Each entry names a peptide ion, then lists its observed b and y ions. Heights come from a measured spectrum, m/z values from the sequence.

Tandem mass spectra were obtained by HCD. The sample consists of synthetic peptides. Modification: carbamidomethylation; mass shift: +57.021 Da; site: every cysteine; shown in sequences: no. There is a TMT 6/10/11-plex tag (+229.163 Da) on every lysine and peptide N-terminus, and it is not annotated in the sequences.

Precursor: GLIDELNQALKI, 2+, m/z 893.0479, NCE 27
287.192	3	b1
400.276	15	b2
489.360	24	y2
513.360	20	b3
602.444	10	y3
628.387	46	b4
673.481	9	y4
757.429	11	b5
801.540	7	y5
827.501	100	b11^2+
870.513	12	b6
915.582	13	y6
984.556	6	b7
1028.667	12	y7
1112.615	5	b8
1157.709	24	y8
1183.652	8	b9
1272.736	13	y9
1296.736	8	b10
1385.820	4	y10

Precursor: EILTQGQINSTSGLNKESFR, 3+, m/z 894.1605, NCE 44
175.119	21	y1
322.187	4	y2
359.213	100	b1
409.219	13	y3
472.297	68	b2
538.262	4	y4
585.381	50	b3
686.429	19	b4
814.487	9	b5
871.509	9	b6
895.520	4	y5
999.567	6	b7
1009.563	1	y6
1161.634	1	y19^2+
1179.668	2	y8
1266.700	3	y9

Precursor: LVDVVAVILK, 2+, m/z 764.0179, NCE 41
343.254	46	b1
376.276	40	y1
442.323	19	b2
489.360	36	y2
557.350	100	b3
602.444	27	y3
656.418	44	b4
701.512	15	y4
755.486	37	b5
772.549	20	y5
826.524	49	b6
871.618	12	y6
925.592	28	b7
970.686	9	y7
1038.676	10	b8
1085.713	6	y8
1151.760	2	b9
1184.782	4	y9

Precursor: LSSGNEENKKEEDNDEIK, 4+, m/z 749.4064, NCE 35
343.254	32	b1
376.276	58	y1
430.286	13	b2
489.360	33	y2
517.318	8	b3
574.340	6	b4
592.347	7	b10^3+
618.402	63	y3
635.361	21	b11^3+
645.705	5	y10^3+
678.375	18	b12^3+
683.719	16	y11^3+
688.383	13	b5
709.388	9	b9^2+
716.718	100	b13^3+
726.733	16	y12^3+
733.429	14	y4
754.732	8	b14^3+
769.748	4	y13^3+
789.425	15	y9^2+
793.074	58	b15^3+
817.425	21	b6
826.769	10	y15^3+
836.089	28	b16^3+
847.472	66	y5
855.780	6	y16^3+
884.790	33	y17^3+
952.538	2	b11^2+
962.499	19	y6
968.054	2	y10^2+
1017.060	2	b12^2+
1025.075	4	y11^2+
1060.511	7	b8
1074.573	10	b13^2+
1089.596	3	y12^2+
1091.542	13	y7
1189.108	6	b15^2+
1220.584	10	y8
1253.629	6	b16^2+
1310.171	3	b17^2+
1326.682	3	y17^2+

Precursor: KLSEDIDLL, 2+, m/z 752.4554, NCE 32
245.186	3	y2
458.797	5	b4^2+
516.310	55	b5^2+
572.853	8	b6^2+
587.428	2	b1
630.366	100	b7^2+
686.908	15	b8^2+
1031.614	2	b5
1259.725	2	b7

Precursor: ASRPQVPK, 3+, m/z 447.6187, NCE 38
237.168	11	y2^2+
272.674	9	b3^2+
301.207	5	b1
321.200	7	b4^2+
376.276	19	y1
385.230	8	b5^2+
388.239	7	b2
399.258	2	y5^2+
434.764	4	b6^2+
473.328	100	y2
520.824	4	y7^2+
544.340	3	b3
572.397	7	y3
641.393	7	b4
769.452	2	b5
797.508	7	y5
868.520	3	b6

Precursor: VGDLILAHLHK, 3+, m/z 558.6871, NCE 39
257.171	22	y2^2+
313.713	12	y3^2+
329.239	6	b1
376.276	66	y1
382.242	16	y4^2+
386.260	3	b2
417.761	5	y5^2+
501.287	33	b3
513.335	100	y2
524.821	10	b8^2+
581.363	5	b9^2+
587.387	2	y8^2+
614.371	48	b4
626.419	40	y3
727.455	66	b5
763.478	11	y4
834.515	7	y5
840.539	42	b6
911.576	62	b7
947.599	4	y6
1048.635	4	b8

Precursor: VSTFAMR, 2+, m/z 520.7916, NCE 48
175.119	100	y1
306.159	9	y2
329.239	28	b1
377.197	8	y3
416.271	30	b2
517.318	65	b3
524.265	4	y4
625.313	6	y5
664.387	35	b4
712.345	11	y6
735.424	9	b5

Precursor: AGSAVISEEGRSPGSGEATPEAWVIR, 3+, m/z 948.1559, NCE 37
175.119	100	y1
288.203	12	y2
301.207	39	b1
358.229	15	b2
387.271	8	y3
445.261	24	b3
516.298	45	b4
573.351	12	y4
615.366	89	b5
643.849	50	b11^2+
644.388	59	y5
687.365	17	b12^2+
728.450	48	b6
735.891	10	b13^2+
764.402	9	b14^2+
807.918	8	b15^2+
815.482	18	b7
836.429	10	b16^2+
870.483	51	y7
885.450	58	y17^2+
900.950	32	b17^2+
936.468	23	b18^2+
944.525	29	b8
949.971	21	y18^2+
971.531	14	y8
986.992	42	b19^2+
1042.568	36	y9
1058.009	20	y20^2+
1073.568	26	b9
1100.040	43	b21^2+
1114.551	12	y21^2+
1130.589	15	b10
1135.559	35	b22^2+
1164.085	9	y22^2+
1171.611	7	y10
1199.604	13	y23^2+
1228.598	23	b23^2+
1271.630	33	y25^2+
1315.664	11	y12
1334.674	14	b25^2+
1372.686	10	y13
1373.722	7	b12
1469.738	46	y14
1556.770	20	y15